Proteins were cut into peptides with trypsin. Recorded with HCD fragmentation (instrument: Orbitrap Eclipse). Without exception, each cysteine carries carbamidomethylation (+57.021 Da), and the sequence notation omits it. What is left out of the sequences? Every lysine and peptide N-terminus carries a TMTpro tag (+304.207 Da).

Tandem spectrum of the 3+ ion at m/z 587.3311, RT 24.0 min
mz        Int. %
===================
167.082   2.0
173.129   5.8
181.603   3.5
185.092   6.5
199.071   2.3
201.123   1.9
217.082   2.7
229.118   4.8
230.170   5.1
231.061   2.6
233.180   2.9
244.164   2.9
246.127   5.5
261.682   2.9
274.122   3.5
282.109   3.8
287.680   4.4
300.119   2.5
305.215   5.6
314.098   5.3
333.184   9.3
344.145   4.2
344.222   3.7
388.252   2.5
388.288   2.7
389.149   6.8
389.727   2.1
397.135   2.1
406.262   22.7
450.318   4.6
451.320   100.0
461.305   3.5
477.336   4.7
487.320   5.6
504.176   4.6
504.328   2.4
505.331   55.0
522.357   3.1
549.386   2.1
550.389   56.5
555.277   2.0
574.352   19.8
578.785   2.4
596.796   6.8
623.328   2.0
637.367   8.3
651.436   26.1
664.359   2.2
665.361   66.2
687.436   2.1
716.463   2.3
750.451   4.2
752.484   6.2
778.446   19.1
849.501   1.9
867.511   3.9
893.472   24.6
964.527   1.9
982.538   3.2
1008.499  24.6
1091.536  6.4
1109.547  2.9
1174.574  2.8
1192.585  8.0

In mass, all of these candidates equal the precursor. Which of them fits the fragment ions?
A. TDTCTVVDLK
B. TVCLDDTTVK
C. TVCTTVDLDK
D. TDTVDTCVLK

B - TVCLDDTTVK. Matches (b and y ions) = 2 for A, 13 for B, 4 for C and 2 for D.

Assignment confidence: near certain
Fragment annotation:
451.320,y1+ +K
550.389,y2+ +V
651.436,y3+ +T
752.484,y4+ +T
867.511,y5+ +D
982.538,y6+ +D
406.262,b1+ +T
505.331,b2+ +V
665.361,b3+ +C
778.446,b4+ +L
893.472,b5+ +D
1008.499,b6+ +D
1109.547,b7+ +T
849.501,y5-H2O+
964.527,y6-H2O+
487.320,b2-H2O+
1091.536,b7-H2O+
1192.585,b8-H2O+
477.336,a2+
637.367,a3+
750.451,a4+
173.129,TV-CO internal
199.071,DT-H2O internal
201.123,TV internal
217.082,DT internal
229.118,LD internal
231.061,DD internal
246.127,CL-CO internal
274.122,CL internal
344.145,LDD internal
389.149,CLD internal
504.176,CLDD internal
305.215,tag ion